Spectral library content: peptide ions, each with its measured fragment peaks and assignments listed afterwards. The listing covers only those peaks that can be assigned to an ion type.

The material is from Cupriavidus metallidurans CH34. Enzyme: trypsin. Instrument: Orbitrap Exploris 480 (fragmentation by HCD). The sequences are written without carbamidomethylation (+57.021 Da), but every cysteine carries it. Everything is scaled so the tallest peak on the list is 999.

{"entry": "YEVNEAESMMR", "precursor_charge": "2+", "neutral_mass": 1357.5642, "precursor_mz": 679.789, "peak_mz": [175.119,214.117,265.118,289.132,293.114,306.159,392.177,524.234,653.276,724.316,853.357,950.379,967.390,1048.458,1049.453,1066.463], "intensity": [389,167,999,87,838,92,91,267,178,573,317,137,791,87,121,735], "annotation": ["y1","int. VN","a2","y2-NH3","b2","y2","b3","y4","y5","y6","y7","y8-NH3","y8","y9-H2O","y9-NH3","y9"]}
Confidence in the match: secure

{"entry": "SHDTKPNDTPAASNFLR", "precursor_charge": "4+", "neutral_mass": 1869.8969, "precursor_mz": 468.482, "peak_mz": [175.119,225.098,288.203,435.269,438.232,438.733,489.717,498.722,532.290,549.316,619.318,636.344,690.360,707.385,778.408,858.445], "intensity": [957,774,366,484,890,999,317,639,255,571,207,679,203,222,332,269], "annotation": ["y1","b2","y2","y3","y8(2+)","y8(2+) iso1","b9-H2O(2+)","b9(2+)","y4-NH3","y4","y5-NH3","y5","y6-NH3","y6","y7","y8-NH3"]}
Confidence in the match: secure

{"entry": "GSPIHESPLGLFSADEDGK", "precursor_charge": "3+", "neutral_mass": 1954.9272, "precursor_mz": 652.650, "peak_mz": [186.123,204.134,214.118,319.161,394.191,430.195,448.203,492.255,563.227,621.300,634.265,708.331,721.298,868.367,918.469,975.489,1038.465,1088.574], "intensity": [197,491,131,318,115,142,215,112,297,186,439,331,999,658,138,660,176,325], "annotation": ["y2-H2O","y2","a3","y3","b8-H2O(2+)","y4-H2O","y4","b5","y5","b6","y6","b7","y7","y8","b9","b10","y10","b11"]}
Confidence in the match: secure

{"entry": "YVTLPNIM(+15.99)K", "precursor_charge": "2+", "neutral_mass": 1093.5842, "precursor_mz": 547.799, "peak_mz": [129.102,130.086,136.076,147.113,173.128,187.144,197.128,201.125,212.103,215.139,230.149,235.144,263.139,276.137,294.148,309.669,325.187,343.235,346.176,364.188,407.233,408.226,426.236,472.224,521.281,554.328,556.313,601.306,618.327,731.411,768.459,832.457], "intensity": [83,37,999,67,33,104,21,22,144,35,39,760,194,18,112,26,114,42,120,71,61,58,50,56,34,292,28,33,399,43,149,115], "annotation": ["y1-H2O","y1-NH3","imm(Y)","y1","int. VT-CO","int. TL-CO","int. TL-H2O","int. VT","int. PN","int. TL","y2-CH4SO","a2","b2","y2-H2O","y2","y5(2+)","int. LPN","y3-CH4SO","b3-H2O","b3","y3","y7-NH3(2+)","int. TLPN","int. PNIM(+15.99)","y4","y5-CH4SO","b5-H2O","y5-NH3","y5","y6","y7-CH4SO","y7"]}
Confidence in the match: secure

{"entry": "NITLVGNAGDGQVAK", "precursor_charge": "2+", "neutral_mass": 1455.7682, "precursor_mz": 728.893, "peak_mz": [187.144,197.128,200.139,211.107,215.138,218.150,228.134,271.141,285.157,301.113,311.171,317.217,329.183,424.255,428.252,502.302,617.323,674.345,745.389,859.422,899.419,916.446,1015.512,1128.604,1229.646], "intensity": [189,37,999,48,243,113,602,46,70,48,773,66,295,341,79,268,71,251,159,128,74,768,478,138,225], "annotation": ["int. IT-CO","int. IT-H2O","a2","b2-NH3","int. IT","y2","b2","int. VGN","int. GQV","int. DGQ","b3-H2O","y3","b3","b4-H2O","y4-NH3","y5","y6","y7","y8","y9","y10-NH3","y10","y11","y12","y13"]}
Confidence in the match: secure

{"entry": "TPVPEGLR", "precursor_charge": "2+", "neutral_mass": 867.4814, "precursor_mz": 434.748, "peak_mz": [112.087,158.092,169.133,171.113,175.119,181.097,187.071,197.128,199.107,227.101,280.165,284.124,286.163,294.180,298.175,328.199,345.224,397.208,474.268,553.309,554.294,571.319,670.387,767.440], "intensity": [14,24,272,215,82,19,26,90,287,21,26,25,181,25,73,15,124,20,48,25,64,999,170,55], "annotation": ["imm(R-NH3)","y1-NH3","int. PV-CO","a2","y1","b2-H2O","int. EG","int. PV","b2","int. PE","b3-H2O","int. PEG","y5(2+)","int. PVP","b3","y3-NH3","y3","int. PEGL","y4","y5-H2O","y5-NH3","y5","y6","y7"]}
Confidence in the match: secure